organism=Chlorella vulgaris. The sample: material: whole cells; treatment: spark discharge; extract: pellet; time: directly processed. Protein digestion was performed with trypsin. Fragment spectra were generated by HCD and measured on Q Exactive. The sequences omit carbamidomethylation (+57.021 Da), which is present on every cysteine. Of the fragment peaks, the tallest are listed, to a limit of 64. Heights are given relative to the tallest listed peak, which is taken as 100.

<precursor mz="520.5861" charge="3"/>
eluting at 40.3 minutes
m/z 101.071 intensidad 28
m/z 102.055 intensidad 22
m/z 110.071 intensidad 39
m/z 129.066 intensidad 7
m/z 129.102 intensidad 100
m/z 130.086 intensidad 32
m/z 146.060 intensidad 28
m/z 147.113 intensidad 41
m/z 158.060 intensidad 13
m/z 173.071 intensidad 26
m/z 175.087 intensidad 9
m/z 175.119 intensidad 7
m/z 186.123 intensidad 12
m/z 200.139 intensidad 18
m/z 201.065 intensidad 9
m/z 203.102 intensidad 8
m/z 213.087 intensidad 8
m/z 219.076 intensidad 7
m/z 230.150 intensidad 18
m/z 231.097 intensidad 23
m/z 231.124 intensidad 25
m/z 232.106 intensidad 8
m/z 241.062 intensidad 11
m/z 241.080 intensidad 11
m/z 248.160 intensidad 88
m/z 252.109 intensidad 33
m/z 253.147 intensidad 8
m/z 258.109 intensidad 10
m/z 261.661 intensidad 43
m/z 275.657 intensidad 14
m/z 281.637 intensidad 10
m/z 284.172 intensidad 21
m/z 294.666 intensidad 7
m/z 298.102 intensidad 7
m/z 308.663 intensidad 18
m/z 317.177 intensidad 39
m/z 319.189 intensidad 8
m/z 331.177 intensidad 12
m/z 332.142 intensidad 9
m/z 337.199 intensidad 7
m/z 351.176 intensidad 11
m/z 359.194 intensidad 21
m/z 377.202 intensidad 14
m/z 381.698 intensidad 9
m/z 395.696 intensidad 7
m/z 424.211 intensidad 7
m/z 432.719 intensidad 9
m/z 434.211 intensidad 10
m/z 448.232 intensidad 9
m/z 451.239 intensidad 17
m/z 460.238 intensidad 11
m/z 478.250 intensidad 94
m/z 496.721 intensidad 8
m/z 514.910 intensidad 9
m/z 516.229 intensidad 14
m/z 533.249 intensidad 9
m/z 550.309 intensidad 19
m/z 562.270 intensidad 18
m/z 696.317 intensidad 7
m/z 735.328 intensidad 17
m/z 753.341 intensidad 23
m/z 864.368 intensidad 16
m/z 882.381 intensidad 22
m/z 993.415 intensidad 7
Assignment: AKHNVQEGW(+31.99)TETK - 90%
Calculated mass: 1558.7376 Da; Matched intensity: 69%; Precursor neutral mass: 1558.736 Da
Assigned peaks:
imm(Q)	101.071
imm(E)	102.055
imm(H)	110.071
y1-H2O	129.102
y1-NH3	130.086
y1	147.113
b2	200.139
TE-CO internal	203.102
TE-H2O internal	213.087
y2-H2O	230.150
TE internal	231.097
y2	248.160
HN internal	252.109
QE internal	258.109
b5++	275.657
b3-H2O	319.189
b6-NH3++	331.177
TET internal	332.142
b3	337.199
HNV internal	351.176
y3-H2O	359.194
y3	377.202
b7-NH3++	395.696
b8-NH3++	424.211
b8++	432.719
b4-NH3	434.211
b4	451.239
y4-H2O	460.238
y4	478.250
y8-H2O++	496.721
precursor-NH3+++	514.910
b5	550.309
y5	696.317
y6-H2O	735.328
y6	753.341
y7-H2O	864.368
y7	882.381
y8-NH3	993.415